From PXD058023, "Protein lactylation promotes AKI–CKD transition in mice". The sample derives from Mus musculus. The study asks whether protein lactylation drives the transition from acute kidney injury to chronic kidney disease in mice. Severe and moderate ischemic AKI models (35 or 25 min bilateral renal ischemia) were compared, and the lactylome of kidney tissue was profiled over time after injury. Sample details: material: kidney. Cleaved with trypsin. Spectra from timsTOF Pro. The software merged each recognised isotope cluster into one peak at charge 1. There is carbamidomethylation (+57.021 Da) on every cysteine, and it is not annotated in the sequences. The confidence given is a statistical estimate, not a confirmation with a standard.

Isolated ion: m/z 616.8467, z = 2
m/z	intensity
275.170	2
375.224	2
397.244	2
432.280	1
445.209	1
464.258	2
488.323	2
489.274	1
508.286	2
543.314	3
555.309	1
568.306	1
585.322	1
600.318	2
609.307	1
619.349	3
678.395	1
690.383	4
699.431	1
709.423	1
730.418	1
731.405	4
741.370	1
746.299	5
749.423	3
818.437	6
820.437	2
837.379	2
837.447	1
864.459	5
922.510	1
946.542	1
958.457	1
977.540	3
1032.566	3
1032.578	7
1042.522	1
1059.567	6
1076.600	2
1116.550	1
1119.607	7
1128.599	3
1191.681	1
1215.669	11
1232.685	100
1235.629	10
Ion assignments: 375.224 -> y3 | 619.349 -> y5 | 690.383 -> y6 | 818.437 -> y7 | 1032.578 -> y8 | 1119.607 -> y9 | 543.314 -> b4 | 397.244 -> b3-18 | 709.423 -> b6-18 | 1232.685 -> precursor
Candidate: LSK(hib)QALMEVK [0.90]
Modifications: hydroxyisobutyrylation on K3 | Formula: C54H97N13O17S | Monoisotopic mass: 1231.6846 Da | Share of listed intensity explained: 60% | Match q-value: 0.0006 | Taxon: Mus musculus | Neutral mass: 1231.679 Da | Order not shown by the fragments: L6-M7, E8-K10